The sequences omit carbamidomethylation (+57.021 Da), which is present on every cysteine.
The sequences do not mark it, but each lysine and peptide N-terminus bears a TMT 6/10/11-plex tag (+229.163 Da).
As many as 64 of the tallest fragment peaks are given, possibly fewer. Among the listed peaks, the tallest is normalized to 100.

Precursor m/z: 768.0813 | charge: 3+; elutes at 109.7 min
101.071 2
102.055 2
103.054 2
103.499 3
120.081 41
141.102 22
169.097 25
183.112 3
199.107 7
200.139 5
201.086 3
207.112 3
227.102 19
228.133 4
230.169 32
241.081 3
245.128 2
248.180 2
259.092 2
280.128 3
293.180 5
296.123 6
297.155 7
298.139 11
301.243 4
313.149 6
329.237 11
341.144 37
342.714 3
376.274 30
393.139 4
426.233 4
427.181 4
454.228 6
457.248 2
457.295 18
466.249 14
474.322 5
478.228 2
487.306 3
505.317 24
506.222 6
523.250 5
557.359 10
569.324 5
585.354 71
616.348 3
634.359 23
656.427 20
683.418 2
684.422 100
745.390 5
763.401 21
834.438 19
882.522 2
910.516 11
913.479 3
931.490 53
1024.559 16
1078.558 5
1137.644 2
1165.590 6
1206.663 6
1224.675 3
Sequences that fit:
#1 VQQVPENISFPAEEEK (prob. 0.99)
Modifications: only the fixed ones | Monoisotopic mass: 2301.2258 Da | Error: -1.6 ppm | Bond coverage: 14 of 15 | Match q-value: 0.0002 | Order taken from the database: P5-E6
Annotated peaks:
y1 376.274
y2 505.317
y3 634.359
y4 763.401
y5 834.438
y6 931.490
y6 2+ 466.249
y7 1078.558
y8 1165.590
b1 329.237
b2 457.295
b3 585.354
b4 684.422
b6 910.516
b7 1024.559
b8 1137.644
b9 1224.675
y2-H2O 487.306
y3-H2O 616.348
y4-H2O 745.390
y6-H2O 913.479
y6-H2O 2+ 457.248
b9-H2O 1206.663
a1 301.243
a3 557.359
a4 656.427
a6 882.522
internal PA-CO 141.102
internal PA 169.097
internal PE-CO 199.107
internal QV-CO 200.139
internal AE 201.086
internal PE 227.102
internal QV 228.133
internal EE-H2O 241.081
internal FP 245.128
internal EE 259.092
internal PAE-H2O 280.128
internal PAE 298.139
internal PEN 341.144
internal PAEE 427.181
internal QVPE 454.228
Imm-Q 101.071
Imm-E 102.055
Imm-F 120.081
tag ion 230.169

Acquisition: Source organism: Mus musculus. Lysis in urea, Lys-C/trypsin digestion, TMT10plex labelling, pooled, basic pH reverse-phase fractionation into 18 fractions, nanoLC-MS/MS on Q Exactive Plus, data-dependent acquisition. Sample conditions: material: primary lung fibroblasts; tmt channels: control, hypoosmotic, hyperosmotic, low temperature, high temperature (duplicates) mixed in one run. Enzyme: trypsin. The fragments were produced by HCD.